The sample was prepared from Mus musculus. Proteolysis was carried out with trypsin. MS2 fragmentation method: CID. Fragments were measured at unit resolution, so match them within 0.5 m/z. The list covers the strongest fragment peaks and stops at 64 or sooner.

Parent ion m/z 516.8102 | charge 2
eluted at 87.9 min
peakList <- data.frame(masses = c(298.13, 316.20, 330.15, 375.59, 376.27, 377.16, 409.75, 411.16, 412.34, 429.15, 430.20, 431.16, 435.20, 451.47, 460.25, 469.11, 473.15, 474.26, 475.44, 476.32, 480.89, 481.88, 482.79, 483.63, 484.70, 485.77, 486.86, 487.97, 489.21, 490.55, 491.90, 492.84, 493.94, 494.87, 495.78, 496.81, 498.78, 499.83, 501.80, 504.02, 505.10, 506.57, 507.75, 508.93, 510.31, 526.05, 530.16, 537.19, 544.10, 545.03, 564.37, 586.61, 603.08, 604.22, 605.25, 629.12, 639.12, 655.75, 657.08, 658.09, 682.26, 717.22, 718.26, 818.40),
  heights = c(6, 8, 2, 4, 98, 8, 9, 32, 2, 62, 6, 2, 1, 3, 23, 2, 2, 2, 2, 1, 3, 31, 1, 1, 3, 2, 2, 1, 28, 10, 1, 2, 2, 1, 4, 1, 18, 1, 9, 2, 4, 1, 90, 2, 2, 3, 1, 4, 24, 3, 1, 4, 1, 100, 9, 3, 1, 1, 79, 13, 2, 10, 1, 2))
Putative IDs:
1. (+42.01)-ATTLDLK(+229.16) (99%)
Matched intensity: 81%
Bonds covered: 6 of 6
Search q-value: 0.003
Protein match: Coiled-coil domain-containing protein 9 (Ccdc9, Q8VC31)
Neutral mass: 1031.606 Da
Order not fixed by the main ion series: none
Assignments:
ion	m/z
y1	376.27
y2	489.21
y3	604.22
y4	717.22
y5²⁺	409.75
y6²⁺	460.25
b3	316.20
b4	429.15
b5	544.10
b6	657.08
b3-H2O	298.13
b4-H2O	411.16
b5-H2O	526.05
p-H2O²⁺	507.75
y1 13C	377.16
b4-H2O 13C	412.34
b4 13C	430.20
b5 13C	545.03
y3 13C	605.25
b6 13C	658.09
y4 13C	718.26